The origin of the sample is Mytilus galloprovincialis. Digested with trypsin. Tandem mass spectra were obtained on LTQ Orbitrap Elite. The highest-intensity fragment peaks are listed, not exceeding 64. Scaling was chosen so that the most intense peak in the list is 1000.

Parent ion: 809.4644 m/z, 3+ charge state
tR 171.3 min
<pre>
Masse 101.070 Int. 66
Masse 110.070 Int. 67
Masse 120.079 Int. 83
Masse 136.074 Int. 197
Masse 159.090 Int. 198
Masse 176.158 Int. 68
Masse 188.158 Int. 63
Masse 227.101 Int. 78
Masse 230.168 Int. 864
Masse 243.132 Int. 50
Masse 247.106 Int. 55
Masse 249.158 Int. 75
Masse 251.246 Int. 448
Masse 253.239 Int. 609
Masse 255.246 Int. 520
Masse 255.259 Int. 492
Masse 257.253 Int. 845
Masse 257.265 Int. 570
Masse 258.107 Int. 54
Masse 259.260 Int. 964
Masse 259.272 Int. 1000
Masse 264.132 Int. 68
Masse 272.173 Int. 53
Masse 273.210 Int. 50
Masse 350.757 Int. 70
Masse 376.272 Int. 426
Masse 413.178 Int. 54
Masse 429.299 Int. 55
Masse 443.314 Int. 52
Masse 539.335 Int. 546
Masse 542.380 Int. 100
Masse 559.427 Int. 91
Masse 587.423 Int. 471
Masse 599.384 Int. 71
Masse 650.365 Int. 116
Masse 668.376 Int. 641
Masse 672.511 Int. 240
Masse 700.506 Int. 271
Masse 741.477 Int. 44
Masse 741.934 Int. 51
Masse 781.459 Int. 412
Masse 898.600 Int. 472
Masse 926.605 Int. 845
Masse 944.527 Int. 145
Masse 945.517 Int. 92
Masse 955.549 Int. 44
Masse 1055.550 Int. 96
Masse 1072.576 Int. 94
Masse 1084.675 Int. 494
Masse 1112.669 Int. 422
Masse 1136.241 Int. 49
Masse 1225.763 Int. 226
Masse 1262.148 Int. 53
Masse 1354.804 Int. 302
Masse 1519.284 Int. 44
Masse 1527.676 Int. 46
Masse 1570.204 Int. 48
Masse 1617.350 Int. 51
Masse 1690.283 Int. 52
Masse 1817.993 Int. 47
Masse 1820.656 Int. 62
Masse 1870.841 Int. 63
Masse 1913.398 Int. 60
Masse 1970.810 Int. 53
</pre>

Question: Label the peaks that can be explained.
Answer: 376.272: y(1), 539.335: y(2), 668.376: y(3), 781.459: y(4), 944.527: y(5), 1072.576: y(6), 587.423: b(1), 700.506: b(2), 350.757: b(2)^2, 926.605: b(4), 1112.669: b(5), 1225.763: b(6), 1354.804: b(7), 741.934: b(8)^2, 650.365: y(3)-H2O, 1055.550: y(6)-NH3, 559.427: a(1), 672.511: a(2), 898.600: a(4), 413.178: internal PEW, 101.070: imm Q, 136.074: imm Y, 159.090: imm W, 230.168: whole tag

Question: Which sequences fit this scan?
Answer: [+229.1629]-K[+229.1629]LPEWLEQYIEYK[+229.1629]
Confidence: very high, 99%

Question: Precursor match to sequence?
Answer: Expected m/z 809.4695; deviation -6.3 ppm.

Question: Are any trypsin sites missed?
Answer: Uncut after K1; total 1.

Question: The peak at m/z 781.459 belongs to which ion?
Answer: m/z 781.459 represents y(4), namely the last 4 residues (IEYK), charge 1+.

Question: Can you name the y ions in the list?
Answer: y1, y2, y3, y4, y5 and y6.